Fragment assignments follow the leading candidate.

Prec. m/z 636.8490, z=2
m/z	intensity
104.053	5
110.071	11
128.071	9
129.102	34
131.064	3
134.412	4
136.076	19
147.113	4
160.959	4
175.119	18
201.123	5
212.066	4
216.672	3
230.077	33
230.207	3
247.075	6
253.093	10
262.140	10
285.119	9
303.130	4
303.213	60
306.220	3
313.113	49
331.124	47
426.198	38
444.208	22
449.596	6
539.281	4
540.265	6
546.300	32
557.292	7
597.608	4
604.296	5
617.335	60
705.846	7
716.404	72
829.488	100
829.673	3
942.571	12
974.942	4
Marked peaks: 175.119 [y1], 212.066 [b2-H2O], 230.077 [b2], 303.130 [a3], 303.213 [y2], 313.113 [b3-H2O], 331.124 [b3], 426.198 [b4-H2O], 444.208 [b4], 539.281 [b5-H2O], 540.265 [b5-NH3], 546.300 [y5], 557.292 [b5], 617.335 [y6], 716.404 [y7], 829.488 [y8], 942.571 [y9]
Top candidate: DNTILVAGADKR [99%]
Chemical formula: C53H93N17O19; Precursor error: +0.1 ppm; Bond coverage: 8 of 11; Protein: Chaperonin GroEL 2 (groEL2, P22034); Organism: Synechocystis sp.; Stretches of unproven order: D1-N2, G8-D10

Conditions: Sample: Synechocystis sp. PCC 6803. High-density culture, rhamnose induction 24 h, bead lysis, DDM solubilisation, anti-FLAG M2 co-IP, FLAG peptide elution; Lys-C/trypsin digestion, StageTip cleanup; EASY-nLC 1200 C18 36 min gradient, Q Exactive HF DDA top7 HCD. Conditions of this sample: strain: PCC 6803 wild type; material: cells; genotype: wild type carrying rhamnose-inducible FLAG-tagged protein plasmid; medium: CD medium, high-density cultivation; time: 24 h after rhamnose induction; extract: anti-FLAG co-immunoprecipitation eluate. For digestion, trypsin was used. Note that the instrument was Q Exactive HF. Fragments with a clear isotope pattern were recalculated as singly charged ions.